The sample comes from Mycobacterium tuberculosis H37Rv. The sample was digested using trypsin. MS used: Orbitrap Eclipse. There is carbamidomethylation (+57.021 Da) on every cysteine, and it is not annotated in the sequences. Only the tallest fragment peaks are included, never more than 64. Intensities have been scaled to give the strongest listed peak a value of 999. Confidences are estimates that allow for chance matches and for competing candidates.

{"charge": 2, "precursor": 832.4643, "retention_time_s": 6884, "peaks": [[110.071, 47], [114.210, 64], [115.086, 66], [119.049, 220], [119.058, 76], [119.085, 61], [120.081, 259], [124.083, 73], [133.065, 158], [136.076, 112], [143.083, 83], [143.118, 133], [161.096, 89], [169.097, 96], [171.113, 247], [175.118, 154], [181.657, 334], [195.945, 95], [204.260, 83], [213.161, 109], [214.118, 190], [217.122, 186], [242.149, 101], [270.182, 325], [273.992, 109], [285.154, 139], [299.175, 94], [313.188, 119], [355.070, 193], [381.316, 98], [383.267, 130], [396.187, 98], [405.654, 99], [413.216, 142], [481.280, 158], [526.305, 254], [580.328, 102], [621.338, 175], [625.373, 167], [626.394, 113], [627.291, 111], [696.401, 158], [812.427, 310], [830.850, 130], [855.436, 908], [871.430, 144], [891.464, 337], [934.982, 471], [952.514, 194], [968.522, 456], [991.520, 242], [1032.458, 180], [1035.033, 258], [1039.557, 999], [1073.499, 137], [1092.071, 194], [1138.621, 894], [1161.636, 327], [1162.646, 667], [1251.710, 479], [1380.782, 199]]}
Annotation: y_1 +R = 175.118 | y_7 = 855.436 | y_8 +L = 968.522 | y_9 +A = 1039.557 | y_10 +V = 1138.621 | y_11 +L = 1251.710 | b_2 +AA = 143.083 | b_3 +A = 214.118 | b_4 +A = 285.154 | b_5 +Q = 413.216 | b_6 +L = 526.305 | b_7 +V = 625.373 | b_8 +A = 696.401 | b_5-17 = 396.187 | a_2 = 115.086 | internal VA-28 = 143.118 | internal VA = 171.113 | internal LV = 213.161 | internal QL = 242.149 | internal AQL = 313.188 | imm(F) = 120.081 | imm(Y) = 136.076
Leading candidate: AAAAQLVALGELFAYR, very strong
Modifications: none
Monoisotopic mass: 1662.9093 Da
Neutral mass: 1662.914 Da
Stretches of unproven order: G10-Y15